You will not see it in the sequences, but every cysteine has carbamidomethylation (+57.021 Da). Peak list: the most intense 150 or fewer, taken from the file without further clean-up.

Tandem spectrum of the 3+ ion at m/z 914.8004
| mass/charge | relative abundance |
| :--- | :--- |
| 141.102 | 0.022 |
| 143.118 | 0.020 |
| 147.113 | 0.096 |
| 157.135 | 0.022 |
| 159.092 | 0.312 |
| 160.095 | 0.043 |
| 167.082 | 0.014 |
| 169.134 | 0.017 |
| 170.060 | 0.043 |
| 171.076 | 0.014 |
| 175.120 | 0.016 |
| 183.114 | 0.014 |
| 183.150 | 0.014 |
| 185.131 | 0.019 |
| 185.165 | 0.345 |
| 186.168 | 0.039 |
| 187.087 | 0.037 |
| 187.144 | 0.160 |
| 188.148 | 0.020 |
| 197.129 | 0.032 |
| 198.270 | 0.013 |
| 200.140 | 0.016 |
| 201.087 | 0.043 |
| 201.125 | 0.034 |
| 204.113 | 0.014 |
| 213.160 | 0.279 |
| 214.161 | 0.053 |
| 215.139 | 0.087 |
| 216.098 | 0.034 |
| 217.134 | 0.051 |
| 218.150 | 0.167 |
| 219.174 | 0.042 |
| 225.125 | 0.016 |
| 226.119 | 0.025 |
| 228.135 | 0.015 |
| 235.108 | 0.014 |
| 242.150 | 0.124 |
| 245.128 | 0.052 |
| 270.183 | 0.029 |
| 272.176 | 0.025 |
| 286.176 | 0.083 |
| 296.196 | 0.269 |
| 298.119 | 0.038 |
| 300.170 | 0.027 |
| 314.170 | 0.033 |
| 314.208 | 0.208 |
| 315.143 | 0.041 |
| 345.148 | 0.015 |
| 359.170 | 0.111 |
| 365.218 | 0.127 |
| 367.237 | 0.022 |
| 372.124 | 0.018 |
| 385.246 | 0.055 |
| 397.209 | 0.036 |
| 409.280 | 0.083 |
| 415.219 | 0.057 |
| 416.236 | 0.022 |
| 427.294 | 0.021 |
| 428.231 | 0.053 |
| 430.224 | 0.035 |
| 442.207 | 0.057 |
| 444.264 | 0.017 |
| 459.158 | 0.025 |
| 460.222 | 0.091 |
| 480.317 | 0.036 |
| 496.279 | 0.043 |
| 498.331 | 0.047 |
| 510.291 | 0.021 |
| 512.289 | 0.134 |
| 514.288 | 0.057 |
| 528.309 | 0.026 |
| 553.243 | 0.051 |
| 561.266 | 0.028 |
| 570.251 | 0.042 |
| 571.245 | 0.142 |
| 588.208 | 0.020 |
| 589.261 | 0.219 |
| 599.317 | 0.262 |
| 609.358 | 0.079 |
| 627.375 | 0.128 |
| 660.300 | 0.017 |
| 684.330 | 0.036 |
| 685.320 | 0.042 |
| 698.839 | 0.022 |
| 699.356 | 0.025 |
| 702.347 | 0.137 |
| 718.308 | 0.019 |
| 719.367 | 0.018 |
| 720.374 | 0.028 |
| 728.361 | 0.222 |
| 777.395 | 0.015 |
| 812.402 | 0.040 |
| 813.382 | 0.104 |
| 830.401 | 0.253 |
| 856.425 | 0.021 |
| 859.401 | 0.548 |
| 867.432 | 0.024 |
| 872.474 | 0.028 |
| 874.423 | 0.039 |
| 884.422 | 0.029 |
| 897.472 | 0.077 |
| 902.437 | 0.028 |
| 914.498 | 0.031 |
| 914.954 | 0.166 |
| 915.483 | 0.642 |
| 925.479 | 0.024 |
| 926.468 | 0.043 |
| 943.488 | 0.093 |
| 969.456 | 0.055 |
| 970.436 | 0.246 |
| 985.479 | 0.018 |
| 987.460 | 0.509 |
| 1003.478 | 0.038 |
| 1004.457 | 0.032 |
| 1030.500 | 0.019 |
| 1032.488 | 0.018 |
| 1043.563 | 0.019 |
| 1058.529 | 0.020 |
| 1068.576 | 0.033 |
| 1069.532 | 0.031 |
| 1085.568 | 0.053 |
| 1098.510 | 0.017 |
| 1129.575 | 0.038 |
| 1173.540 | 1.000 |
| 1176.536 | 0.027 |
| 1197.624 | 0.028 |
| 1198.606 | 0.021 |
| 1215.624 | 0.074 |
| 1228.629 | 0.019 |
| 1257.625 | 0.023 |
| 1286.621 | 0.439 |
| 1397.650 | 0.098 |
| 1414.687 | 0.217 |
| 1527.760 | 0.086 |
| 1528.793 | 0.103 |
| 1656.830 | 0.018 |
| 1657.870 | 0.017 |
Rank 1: IVTIAEPFNTELQLWQMESFFAK
Confidence: almost certain
Modified residues: none | Formula: C129H192N28O36S | Theoretical neutral mass: 2741.3775 Da | Mass error: +0.7 ppm | Share of listed intensity explained: 70% | Bond coverage: 17 of 22 | Species: Homo sapiens | Residues the ladder does not order: I1-V2, P7-E11
Peak assignments: 147.113 (y1), 159.092 (imm. W), 160.095 (imm. W isotope), 183.114 (y3++), 185.165 (a2), 186.168 (a2 isotope), 187.144 (int TI-CO), 188.148 (int TI-CO isotope), 197.129 (int TI-H2O), 200.140 (y2-H2O), 201.087 (int AE), 201.125 (y2-NH3), 213.160 (b2), 214.161 (b2 isotope), 215.139 (int TI), 216.098 (int NT), 217.134 (int PF-CO), 218.150 (y2), 235.108 (int SF), 242.150 (int LQ), 245.128 (int PF), 272.176 (int LW-CO), 286.176 (int TIA), 296.196 (b3-H2O), 300.170 (int LW), 314.170 (int IAE), 314.208 (b3), 315.143 (int WQ), 359.170 (int PFN), 365.218 (y3), 385.246 (int VTIA), 409.280 (b4-H2O), 415.219 (int TIAE), 427.294 (b4), 428.231 (int QLW), 460.222 (int PFNT), 480.317 (b5-H2O), 498.331 (b5), 512.289 (y4), 589.261 (int PFNTE), 599.317 (y5), 609.358 (b6-H2O), 627.375 (b6), 698.839 (y11-H2O++), 702.347 (int PFNTEL), 728.361 (y6), 859.401 (y7), 969.456 (y8-H2O), 970.436 (y8-NH3), 987.460 (y8), 1068.576 (b10-H2O), 1173.540 (y9), 1197.624 (b11-H2O), 1198.606 (b11-NH3), 1215.624 (b11), 1286.621 (y10), 1397.650 (y11-NH3), 1414.687 (y11), 1527.760 (y12)

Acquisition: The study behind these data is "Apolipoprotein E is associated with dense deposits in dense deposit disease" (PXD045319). Sample: Homo sapiens. Recorded for this sample: material: laser-microdissected glomeruli (FFPE kidney biopsy); clinical group: C3 glomerulonephritis. Digestion protease: trypsin.